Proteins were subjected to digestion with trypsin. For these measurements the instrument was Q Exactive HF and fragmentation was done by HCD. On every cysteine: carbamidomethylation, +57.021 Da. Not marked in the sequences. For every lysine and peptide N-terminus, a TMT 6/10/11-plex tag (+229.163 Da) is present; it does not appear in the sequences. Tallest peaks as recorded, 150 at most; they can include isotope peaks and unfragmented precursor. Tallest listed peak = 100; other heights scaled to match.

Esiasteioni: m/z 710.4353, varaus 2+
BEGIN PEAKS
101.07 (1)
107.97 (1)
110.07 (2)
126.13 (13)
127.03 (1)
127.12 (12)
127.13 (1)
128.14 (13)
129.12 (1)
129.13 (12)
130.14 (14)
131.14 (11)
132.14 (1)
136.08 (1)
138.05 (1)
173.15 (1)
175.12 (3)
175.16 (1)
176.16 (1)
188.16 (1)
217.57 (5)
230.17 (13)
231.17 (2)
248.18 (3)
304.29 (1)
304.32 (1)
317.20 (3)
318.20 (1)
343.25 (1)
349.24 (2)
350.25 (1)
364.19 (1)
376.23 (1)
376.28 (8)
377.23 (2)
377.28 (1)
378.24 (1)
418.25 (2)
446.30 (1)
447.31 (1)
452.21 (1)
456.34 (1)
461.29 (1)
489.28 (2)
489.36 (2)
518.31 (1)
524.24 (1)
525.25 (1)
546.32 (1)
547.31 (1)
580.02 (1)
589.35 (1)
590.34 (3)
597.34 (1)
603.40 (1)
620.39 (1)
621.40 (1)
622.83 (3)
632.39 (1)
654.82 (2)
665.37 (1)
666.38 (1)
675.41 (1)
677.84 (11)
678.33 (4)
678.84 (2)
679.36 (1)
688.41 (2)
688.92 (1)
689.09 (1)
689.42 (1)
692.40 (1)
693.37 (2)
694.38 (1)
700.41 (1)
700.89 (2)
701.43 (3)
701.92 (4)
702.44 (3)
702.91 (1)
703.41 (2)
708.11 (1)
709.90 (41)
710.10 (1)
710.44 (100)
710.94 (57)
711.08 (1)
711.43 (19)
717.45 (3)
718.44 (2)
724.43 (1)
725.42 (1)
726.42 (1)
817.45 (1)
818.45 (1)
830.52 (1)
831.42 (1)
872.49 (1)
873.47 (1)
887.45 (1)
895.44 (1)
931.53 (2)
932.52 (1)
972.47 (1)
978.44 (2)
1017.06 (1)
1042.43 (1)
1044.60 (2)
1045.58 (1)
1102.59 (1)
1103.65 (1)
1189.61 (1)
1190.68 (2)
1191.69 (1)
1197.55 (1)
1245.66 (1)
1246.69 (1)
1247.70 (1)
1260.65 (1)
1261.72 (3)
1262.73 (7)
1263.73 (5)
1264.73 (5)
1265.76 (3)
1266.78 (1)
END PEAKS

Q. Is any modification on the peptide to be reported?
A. No reportable modification.

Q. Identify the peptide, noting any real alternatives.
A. STATINNIK
Probability: 0.99

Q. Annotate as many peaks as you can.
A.
- 130.14: tag reporter
- 128.14: tag reporter
- 126.13: tag reporter
- 230.17: tag ion
- 129.13: tag reporter
- 127.12: tag reporter
- 131.14: tag reporter
- 376.28: y1
- 701.92: precursor-17^2
- 590.34: b4
- 701.43: precursor-18^2
- 317.20: b1
- 717.45: y4
- 231.17: tag ion isotope
- 1044.60: b8
- 703.41: b5
- 418.25: b2
- 489.36: y2
- 489.28: b3
- 603.40: y3
- 830.52: y5
- 817.45: b6
- 1103.65: y8
- 700.41: y4-17
- 127.13: tag reporter
- 377.28: y1 isotope
- 818.45: b6 isotope
- 318.20: b1 isotope
- 132.14: tag reporter isotope
- 461.29: a3

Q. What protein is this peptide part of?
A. Fibronectin (Fn1, P04937), residues 1591 to 1599.